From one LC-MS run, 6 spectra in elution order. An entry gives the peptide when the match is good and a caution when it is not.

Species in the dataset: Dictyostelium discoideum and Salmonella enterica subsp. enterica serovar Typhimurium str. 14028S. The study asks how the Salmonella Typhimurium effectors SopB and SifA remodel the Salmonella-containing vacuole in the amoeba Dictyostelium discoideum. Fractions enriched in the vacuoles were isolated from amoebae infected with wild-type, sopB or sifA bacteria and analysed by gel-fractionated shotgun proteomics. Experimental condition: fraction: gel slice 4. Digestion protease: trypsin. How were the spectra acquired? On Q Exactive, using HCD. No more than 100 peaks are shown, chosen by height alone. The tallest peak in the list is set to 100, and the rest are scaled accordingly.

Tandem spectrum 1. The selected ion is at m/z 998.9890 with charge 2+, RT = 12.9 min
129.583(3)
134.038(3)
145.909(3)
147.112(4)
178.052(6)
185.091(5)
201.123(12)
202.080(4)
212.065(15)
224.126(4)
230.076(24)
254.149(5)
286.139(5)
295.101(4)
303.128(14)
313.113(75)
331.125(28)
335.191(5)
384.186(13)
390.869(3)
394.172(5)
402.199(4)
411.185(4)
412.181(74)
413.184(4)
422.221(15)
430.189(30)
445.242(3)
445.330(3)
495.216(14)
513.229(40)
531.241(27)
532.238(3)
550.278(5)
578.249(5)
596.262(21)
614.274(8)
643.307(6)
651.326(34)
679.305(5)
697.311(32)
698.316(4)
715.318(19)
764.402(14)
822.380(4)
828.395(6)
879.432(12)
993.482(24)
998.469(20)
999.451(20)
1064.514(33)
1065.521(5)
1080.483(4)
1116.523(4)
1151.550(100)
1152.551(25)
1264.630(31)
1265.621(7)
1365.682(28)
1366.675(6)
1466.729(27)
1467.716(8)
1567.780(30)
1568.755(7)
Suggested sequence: [Carbamidomethyl]-DGTVTTTISANDITQSSTK - about even, 60%; alternatively D[Carbamidomethyl]GTVTTTISANDITQSSTK - less likely, 15%
Localization is not certain.
Ion assignments (top candidate): 147.112 -> y1; 201.123 -> int(TV); 202.080 -> a2; 212.065 -> b2-H2O; 230.076 -> b2; 303.128 -> a3; 313.113 -> b3-H2O; 331.125 -> b3; 335.191 -> y3; 402.199 -> a4; 412.181 -> b4-H2O; 413.184 -> b4-H2O 13C; 422.221 -> y4; 430.189 -> b4; 513.229 -> b5-H2O; 531.241 -> b5; 550.278 -> y5; 614.274 -> b6-H2O; 651.326 -> y6; 715.318 -> b7-H2O; 764.402 -> y7; 828.395 -> b8-H2O; 879.432 -> y8; 993.482 -> y9; 1064.514 -> y10; 1065.521 -> y10 13C; 1151.550 -> y11; 1152.551 -> y11 13C; 1264.630 -> y12; 1365.682 -> y13; 1366.675 -> y13 13C; 1466.729 -> y14; 1567.780 -> y15

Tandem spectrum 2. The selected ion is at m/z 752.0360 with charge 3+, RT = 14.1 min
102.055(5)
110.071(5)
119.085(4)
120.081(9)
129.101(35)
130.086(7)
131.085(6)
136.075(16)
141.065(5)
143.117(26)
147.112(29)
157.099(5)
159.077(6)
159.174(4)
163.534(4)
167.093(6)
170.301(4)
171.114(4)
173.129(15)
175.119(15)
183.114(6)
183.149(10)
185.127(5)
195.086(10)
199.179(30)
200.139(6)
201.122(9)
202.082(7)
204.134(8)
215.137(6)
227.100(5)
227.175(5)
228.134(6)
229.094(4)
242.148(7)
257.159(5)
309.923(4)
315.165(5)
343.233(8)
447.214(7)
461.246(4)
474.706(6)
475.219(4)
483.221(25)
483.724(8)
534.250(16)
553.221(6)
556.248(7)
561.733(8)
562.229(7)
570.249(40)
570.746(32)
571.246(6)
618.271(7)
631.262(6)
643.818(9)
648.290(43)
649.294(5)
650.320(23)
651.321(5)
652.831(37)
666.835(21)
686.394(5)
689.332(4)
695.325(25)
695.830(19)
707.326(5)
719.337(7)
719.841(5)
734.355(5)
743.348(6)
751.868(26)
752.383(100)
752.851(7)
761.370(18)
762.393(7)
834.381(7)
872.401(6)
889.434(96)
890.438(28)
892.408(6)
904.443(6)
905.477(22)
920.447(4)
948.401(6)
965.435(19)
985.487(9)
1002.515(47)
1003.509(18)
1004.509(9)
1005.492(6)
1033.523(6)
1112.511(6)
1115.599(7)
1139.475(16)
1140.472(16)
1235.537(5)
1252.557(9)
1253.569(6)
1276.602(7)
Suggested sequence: none found

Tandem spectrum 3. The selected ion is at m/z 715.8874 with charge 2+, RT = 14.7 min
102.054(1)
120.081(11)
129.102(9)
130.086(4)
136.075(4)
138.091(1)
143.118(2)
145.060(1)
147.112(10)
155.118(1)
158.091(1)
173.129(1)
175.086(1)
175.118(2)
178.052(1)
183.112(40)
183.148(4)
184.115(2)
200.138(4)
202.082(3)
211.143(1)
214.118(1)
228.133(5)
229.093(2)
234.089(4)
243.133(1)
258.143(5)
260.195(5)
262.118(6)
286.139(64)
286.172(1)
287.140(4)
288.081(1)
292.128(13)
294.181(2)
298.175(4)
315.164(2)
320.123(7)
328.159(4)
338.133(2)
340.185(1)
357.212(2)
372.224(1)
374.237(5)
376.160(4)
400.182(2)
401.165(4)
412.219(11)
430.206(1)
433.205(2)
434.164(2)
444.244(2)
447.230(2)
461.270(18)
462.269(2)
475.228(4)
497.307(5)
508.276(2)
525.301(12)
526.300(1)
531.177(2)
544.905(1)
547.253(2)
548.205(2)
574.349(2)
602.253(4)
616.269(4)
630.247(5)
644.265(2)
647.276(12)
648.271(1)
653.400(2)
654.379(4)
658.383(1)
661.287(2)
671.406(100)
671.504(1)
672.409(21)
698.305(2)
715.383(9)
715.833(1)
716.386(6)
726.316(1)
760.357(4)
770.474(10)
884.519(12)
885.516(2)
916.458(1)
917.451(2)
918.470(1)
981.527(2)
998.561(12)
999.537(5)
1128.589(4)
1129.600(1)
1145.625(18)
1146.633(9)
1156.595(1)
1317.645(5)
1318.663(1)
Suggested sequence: ID[Carbamidomethyl]FNNVPISNIK - about even, 40%; alternatively [Carbamidomethyl]-IDFNNVPISNIK - less likely, 35%
Localization is not certain.
Ion assignments (top candidate): 120.081 -> immonium F; 129.102 -> y1-H2O; 130.086 -> y1-NH3; 147.112 -> y1; 183.148 -> int(PI-CO); 200.138 -> int(NI-CO); 202.082 -> int(SN); 211.143 -> int(PI); 214.118 -> int(NV); 228.133 -> int(NI); 229.093 -> int(NN); 258.143 -> a2; 260.195 -> y2; 262.118 -> int(FN); 286.139 -> b2; 287.140 -> b2 13C; 292.128 -> int(D[Carbamidomethyl]F-CO); 298.175 -> int(PIS); 315.164 -> int(ISN); 320.123 -> int(D[Carbamidomethyl]F); 328.159 -> int(NNV); 357.212 -> y3-NH3; 374.237 -> y3; 376.160 -> int(FNN); 412.219 -> int(PISN); 433.205 -> b3; 434.164 -> int(D[Carbamidomethyl]FN); 444.244 -> y4-NH3; 461.270 -> y4; 462.269 -> y4 13C; 475.228 -> int(FNNV); 525.301 -> int(PISNI); 526.300 -> int(PISNI) 13C; 547.253 -> b4; 548.205 -> int(D[Carbamidomethyl]FNN); 574.349 -> y5; 644.265 -> b5-NH3; 653.400 -> y6-H2O; 654.379 -> y6-NH3; 661.287 -> b5; 671.406 -> y6; 672.409 -> y6 13C; 760.357 -> b6; 770.474 -> y7; 884.519 -> y8; 885.516 -> y8 13C; 981.527 -> y9-NH3; 998.561 -> y9; 1128.589 -> y10-NH3; 1129.600 -> y10-NH3 13C; 1145.625 -> y10; 1146.633 -> y10 13C

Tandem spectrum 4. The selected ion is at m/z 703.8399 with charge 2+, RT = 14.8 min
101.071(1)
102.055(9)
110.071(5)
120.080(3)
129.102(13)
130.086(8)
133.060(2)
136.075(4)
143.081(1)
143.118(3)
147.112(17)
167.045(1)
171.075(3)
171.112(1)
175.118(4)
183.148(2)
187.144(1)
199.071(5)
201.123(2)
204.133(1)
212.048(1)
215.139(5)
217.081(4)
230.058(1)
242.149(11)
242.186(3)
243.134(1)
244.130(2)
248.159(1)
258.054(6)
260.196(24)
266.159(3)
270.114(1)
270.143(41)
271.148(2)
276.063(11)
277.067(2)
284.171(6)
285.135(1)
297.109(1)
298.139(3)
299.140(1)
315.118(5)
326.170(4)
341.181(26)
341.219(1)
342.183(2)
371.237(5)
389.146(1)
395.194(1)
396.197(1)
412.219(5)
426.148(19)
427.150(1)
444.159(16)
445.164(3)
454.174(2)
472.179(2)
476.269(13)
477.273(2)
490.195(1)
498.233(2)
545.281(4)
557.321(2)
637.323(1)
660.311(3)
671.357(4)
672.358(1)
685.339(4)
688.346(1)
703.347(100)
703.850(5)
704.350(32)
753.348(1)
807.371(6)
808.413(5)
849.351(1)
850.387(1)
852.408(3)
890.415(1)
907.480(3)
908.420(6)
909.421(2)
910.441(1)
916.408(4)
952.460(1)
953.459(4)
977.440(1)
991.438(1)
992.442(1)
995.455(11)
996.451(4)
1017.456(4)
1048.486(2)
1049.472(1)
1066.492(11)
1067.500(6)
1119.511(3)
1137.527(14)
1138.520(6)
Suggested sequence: [Formyl]-AAVAASTFDNFHK - highly likely, 85%
Share of listed intensity explained: 38% | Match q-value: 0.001 | Taxon: Dictyostelium discoideum
Ion assignments: 110.071 -> immonium H; 120.080 -> immonium F; 129.102 -> y1-H2O; 130.086 -> y1-NH3; 143.081 -> a2; 143.118 -> int(AV-CO); 147.112 -> y1; 171.075 -> b2; 171.112 -> int(AV); 242.149 -> a3; 266.159 -> y2-H2O; 270.143 -> b3; 271.148 -> b3 13C; 284.171 -> y2; 285.135 -> int(FH); 341.181 -> b4; 342.183 -> b4 13C; 412.219 -> b5; 498.233 -> y8++; 545.281 -> y4; 660.311 -> y5; 807.371 -> y6; 890.415 -> y7-H2O; 908.420 -> y7; 909.421 -> y7 13C; 977.440 -> y8-H2O; 995.455 -> y8; 996.451 -> y8 13C; 1048.486 -> y9-H2O; 1049.472 -> y9-NH3; 1066.492 -> y9; 1067.500 -> y9 13C; 1119.511 -> y10-H2O; 1137.527 -> y10

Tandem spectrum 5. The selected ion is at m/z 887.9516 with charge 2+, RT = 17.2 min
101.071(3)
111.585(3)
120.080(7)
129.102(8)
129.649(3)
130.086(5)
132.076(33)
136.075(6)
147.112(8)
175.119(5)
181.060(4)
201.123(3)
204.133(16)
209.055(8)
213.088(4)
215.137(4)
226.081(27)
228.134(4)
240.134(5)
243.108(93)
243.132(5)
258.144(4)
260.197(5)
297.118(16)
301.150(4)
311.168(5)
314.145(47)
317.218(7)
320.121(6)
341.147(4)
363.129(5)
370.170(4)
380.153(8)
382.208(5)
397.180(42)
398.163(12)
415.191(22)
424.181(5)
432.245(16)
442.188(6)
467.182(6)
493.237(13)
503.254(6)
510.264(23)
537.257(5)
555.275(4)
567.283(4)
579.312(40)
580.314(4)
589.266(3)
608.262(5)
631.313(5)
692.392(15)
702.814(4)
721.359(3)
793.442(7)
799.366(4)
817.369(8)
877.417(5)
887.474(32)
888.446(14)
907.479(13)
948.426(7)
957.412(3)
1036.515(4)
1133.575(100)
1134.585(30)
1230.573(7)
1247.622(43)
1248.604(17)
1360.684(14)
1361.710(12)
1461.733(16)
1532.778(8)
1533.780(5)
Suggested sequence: NQATLNPENTIFD[Carbamidomethyl]IK - more likely than not, 75%
Ion assignments: 101.071 -> immonium Q; 120.080 -> immonium F; 129.102 -> y1-H2O; 130.086 -> y1-NH3; 147.112 -> y1; 215.137 -> int(TL); 226.081 -> b2-NH3; 228.134 -> int(LN); 243.108 -> b2; 260.197 -> y2; 297.118 -> b3-NH3; 301.150 -> int(QAT); 314.145 -> b3; 320.121 -> int(FD[Carbamidomethyl]); 397.180 -> b4-H2O; 398.163 -> b4-NH3; 415.191 -> b4; 432.245 -> y3; 442.188 -> int(PENT); 510.264 -> b5-H2O; 555.275 -> int(PENTI); 567.283 -> y9++; 579.312 -> y4; 580.314 -> y4 13C; 692.392 -> y5; 721.359 -> b7-H2O; 793.442 -> y6; 907.479 -> y7; 1036.515 -> y8; 1133.575 -> y9; 1134.585 -> y9 13C; 1230.573 -> y10-NH3; 1247.622 -> y10; 1360.684 -> y11; 1461.733 -> y12; 1532.778 -> y13; 1533.780 -> y13 13C

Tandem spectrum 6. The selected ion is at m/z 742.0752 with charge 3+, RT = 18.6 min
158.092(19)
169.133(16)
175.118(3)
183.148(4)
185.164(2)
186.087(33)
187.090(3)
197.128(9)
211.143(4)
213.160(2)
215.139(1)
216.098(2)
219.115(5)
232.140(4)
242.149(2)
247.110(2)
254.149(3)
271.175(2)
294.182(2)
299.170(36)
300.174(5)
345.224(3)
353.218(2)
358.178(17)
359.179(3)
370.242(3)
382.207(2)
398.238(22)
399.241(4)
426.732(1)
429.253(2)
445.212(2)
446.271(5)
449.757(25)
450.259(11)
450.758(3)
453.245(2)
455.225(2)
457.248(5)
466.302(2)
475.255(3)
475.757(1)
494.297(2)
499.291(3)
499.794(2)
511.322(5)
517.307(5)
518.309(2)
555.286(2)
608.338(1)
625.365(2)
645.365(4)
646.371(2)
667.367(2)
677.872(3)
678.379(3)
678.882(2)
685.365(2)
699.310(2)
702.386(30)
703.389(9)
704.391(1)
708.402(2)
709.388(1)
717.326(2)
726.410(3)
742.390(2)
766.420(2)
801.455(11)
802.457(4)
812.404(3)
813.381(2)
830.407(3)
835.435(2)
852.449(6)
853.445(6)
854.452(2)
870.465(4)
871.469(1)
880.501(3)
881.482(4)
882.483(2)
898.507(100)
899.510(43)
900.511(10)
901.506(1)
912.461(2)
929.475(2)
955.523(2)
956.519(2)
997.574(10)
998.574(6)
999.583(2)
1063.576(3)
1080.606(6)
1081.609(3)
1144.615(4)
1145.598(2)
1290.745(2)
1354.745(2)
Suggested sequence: [Carbamidomethyl]-GALVLNTGSPLM[Oxidation]VPVGQATLGR - more likely than not, 75%
Ion assignments: 158.092 -> a2; 169.133 -> int(VP-CO); 175.118 -> y1; 183.148 -> int(PL-CO); 185.164 -> int(LV-CO); 186.087 -> b2; 187.090 -> b2 13C; 197.128 -> int(VP); 211.143 -> int(PL); 213.160 -> int(LV); 215.139 -> int(TL); 216.098 -> int(NT); 219.115 -> int(M[Oxidation]V-CO); 232.140 -> y2; 247.110 -> int(M[Oxidation]V); 254.149 -> int(PVG); 271.175 -> a3; 299.170 -> b3; 300.174 -> b3 13C; 345.224 -> y3; 353.218 -> int(VPVG); 358.178 -> int(PLM[Oxidation]); 359.179 -> int(PLM[Oxidation]) 13C; 370.242 -> a4; 382.207 -> int(PVGQ); 398.238 -> b4; 399.241 -> b4 13C; 445.212 -> int(SPLM[Oxidation]); 446.271 -> y4; 449.757 -> y9++; 450.259 -> y9++ 13C; 450.758 -> y9++ 13C2; 453.245 -> int(PVGQA); 457.248 -> int(PLM[Oxidation]V); 499.291 -> y10++; 499.794 -> y10++ 13C; 511.322 -> b5; 517.307 -> y5; 518.309 -> y5 13C; 608.338 -> b6-NH3; 625.365 -> b6; 645.365 -> y6; 646.371 -> y6 13C; 677.872 -> y13++; 678.379 -> y13++ 13C; 678.882 -> y13++ 13C2; 685.365 -> y7-NH3; 702.386 -> y7; 703.389 -> y7 13C; 704.391 -> y7 13C2; 708.402 -> b7-H2O; 709.388 -> b7-NH3; 726.410 -> b7; 801.455 -> y8; 802.457 -> y8 13C; 852.449 -> b9-H2O; 853.445 -> b9-NH3; 854.452 -> b9-NH3 13C; 870.465 -> b9; 871.469 -> b9 13C; 880.501 -> y9-H2O; 881.482 -> y9-NH3; 882.483 -> y9-NH3 13C; 898.507 -> y9; 899.510 -> y9 13C; 900.511 -> y9 13C2; 901.506 -> y9 13C3; 997.574 -> y10; 998.574 -> y10 13C; 999.583 -> y10 13C2; 1063.576 -> b11-NH3; 1080.606 -> b11; 1081.609 -> b11 13C; 1144.615 -> y11; 1290.745 -> y13-CH4SO; 1354.745 -> y13